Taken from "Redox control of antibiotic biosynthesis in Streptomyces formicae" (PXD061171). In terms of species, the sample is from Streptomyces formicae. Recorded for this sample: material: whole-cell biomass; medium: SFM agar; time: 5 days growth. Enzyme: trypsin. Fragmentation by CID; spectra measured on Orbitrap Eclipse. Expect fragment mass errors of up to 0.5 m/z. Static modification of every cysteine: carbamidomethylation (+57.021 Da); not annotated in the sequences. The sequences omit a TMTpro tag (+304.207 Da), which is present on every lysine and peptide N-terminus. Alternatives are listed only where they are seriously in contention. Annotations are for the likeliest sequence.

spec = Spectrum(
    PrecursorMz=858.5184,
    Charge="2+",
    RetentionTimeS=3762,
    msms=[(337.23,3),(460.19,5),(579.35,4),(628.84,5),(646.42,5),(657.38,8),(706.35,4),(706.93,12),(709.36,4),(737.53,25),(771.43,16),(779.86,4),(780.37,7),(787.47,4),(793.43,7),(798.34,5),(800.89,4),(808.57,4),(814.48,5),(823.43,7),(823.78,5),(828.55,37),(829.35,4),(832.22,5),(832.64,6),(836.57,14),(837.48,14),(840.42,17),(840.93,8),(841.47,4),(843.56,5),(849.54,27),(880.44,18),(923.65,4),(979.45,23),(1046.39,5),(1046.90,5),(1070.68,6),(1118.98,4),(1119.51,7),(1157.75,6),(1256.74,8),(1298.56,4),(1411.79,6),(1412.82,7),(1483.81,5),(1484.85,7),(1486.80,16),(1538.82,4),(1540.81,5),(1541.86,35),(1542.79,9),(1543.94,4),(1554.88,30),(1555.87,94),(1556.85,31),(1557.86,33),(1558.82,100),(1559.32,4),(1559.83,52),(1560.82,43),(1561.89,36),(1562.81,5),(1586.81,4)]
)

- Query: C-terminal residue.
  It is arginine (R).

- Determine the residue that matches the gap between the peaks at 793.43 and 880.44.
  The match is serine (S): gap 87.01, residue mass 87.03.

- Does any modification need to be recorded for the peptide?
  No, nothing to report.

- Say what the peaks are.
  {"460.19": "y4", "646.42": "y6", "793.43": "y7", "880.44": "y8", "979.45": "y9", "737.53": "b1", "836.57": "b2", "923.65": "b3", "1070.68": "b4", "1157.75": "b5", "1256.74": "b6", "657.38": "b7(2+)", "1412.82": "b8", "706.93": "b8(2+)", "1541.86": "b9", "771.43": "b9(2+)", "808.57": "a2", "849.54": "p-H2O(2+)", "1542.79": "b9 M+1"}

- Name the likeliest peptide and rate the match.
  {"KVSFSVGVER": "firm"}

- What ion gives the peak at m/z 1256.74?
  The signal at m/z 1256.74 corresponds to b6, namely the first 6 residues (KVSFSV), charge 1+.

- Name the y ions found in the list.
  y4, y6, y7, y8 and y9.

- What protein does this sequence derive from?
  Large ribosomal subunit protein bL19 (rplS, A0A291QGZ9), residues 63 to 72.